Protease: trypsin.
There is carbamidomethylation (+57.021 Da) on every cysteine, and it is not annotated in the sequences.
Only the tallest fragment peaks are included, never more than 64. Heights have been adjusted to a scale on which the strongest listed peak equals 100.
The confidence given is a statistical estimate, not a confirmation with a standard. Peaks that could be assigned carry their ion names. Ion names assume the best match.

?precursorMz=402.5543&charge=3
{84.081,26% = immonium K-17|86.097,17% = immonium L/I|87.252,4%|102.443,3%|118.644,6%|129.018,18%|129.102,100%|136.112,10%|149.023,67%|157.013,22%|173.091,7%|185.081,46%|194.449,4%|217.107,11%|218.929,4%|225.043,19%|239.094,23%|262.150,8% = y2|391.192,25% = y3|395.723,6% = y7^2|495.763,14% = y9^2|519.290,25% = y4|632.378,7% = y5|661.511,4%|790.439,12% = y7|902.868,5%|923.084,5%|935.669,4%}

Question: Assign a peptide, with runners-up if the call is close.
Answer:
#1 SKAESALKESR | 99%

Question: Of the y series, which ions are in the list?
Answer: y2, y3, y4, y5, y7 and y9.